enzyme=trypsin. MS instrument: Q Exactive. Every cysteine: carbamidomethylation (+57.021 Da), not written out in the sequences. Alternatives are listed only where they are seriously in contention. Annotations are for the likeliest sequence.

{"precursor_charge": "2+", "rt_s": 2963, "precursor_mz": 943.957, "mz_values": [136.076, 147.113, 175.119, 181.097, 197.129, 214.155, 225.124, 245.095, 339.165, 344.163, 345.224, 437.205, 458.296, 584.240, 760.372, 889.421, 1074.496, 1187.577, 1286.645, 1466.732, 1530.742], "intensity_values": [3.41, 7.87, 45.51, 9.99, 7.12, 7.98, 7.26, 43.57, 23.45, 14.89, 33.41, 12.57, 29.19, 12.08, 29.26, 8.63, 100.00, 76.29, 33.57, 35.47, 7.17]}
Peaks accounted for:
- y1 +R, 175.119
- y3 +VA, 345.224
- y6 +HYD, 760.372
- y7 +E, 889.421
- y9 +GQ, 1074.496
- y10 +L, 1187.577
- y11 +V, 1286.645
- y13 +PM[+15.9949], 1530.742
- y13-64, 1466.732
- b2-17, 225.124
- b3-18, 339.165
- b4-17, 437.205
- b5-17, 584.240
- a2, 214.155
- PM[+15.9949] internal, 245.095
- PM[+15.9949]V internal, 344.163
- immonium Y, 136.076
Plausible peptides:
- QLDPM[+15.9949]VLGQEHYDVAR: very strong
Monoisotopic mass: 1885.8992 Da
Backbone bonds with an ion: 8 of 15
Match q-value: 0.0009
Measured neutral mass: 1885.899 Da